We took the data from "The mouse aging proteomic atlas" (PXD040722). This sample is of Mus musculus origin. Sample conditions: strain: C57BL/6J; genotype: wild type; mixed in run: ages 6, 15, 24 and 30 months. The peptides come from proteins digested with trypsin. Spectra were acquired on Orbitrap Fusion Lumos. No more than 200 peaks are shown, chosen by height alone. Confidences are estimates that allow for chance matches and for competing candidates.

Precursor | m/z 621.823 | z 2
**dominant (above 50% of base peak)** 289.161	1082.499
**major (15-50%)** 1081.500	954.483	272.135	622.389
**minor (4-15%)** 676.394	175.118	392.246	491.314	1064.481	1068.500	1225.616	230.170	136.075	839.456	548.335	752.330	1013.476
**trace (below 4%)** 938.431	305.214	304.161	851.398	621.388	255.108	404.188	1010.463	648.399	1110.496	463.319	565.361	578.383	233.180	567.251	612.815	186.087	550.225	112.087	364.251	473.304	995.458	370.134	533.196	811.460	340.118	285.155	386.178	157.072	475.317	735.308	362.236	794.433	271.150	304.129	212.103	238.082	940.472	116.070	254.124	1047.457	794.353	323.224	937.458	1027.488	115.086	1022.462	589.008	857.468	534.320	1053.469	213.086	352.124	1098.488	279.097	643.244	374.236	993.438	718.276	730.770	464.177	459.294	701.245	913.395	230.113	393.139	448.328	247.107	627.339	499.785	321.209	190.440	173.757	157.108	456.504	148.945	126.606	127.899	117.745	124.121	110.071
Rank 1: (tmtpro)-SVGQYDNR - 0.99
Elemental formula: C46[13C]7H84N14[15N]2O18 | Matched intensity: 56% | Backbone bonds with an ion: 7 of 7 | Protein match: cAMP-dependent protein kinase type II-alpha regulatory subunit (Prkar2a, P12367) | Position in protein: 193-200 | Taxon: Mus musculus
Peak labels:
289.161,y2
954.483,b6
272.135,y2-NH3
676.394,b4
175.118,y1
392.246,b1
491.314,b2
136.075,imm. Y
839.456,b5
548.335,b3
752.330,y6
305.214,tag ion
851.398,y7
404.188,y3
648.399,a4
463.319,a2
567.251,y4
612.815,precursor-H2O++
186.087,int(GQ)
550.225,y4-NH3
112.087,imm. R-NH3
364.251,a1
473.304,b2-H2O
811.460,a5
285.155,int(VGQ)
386.178,y3-H2O
735.308,y6-NH3
271.150,y2-H2O
937.458,b6-NH3
279.097,int(YD)
464.177,int(GQYD)
393.139,int(YDN)
157.108,y1-H2O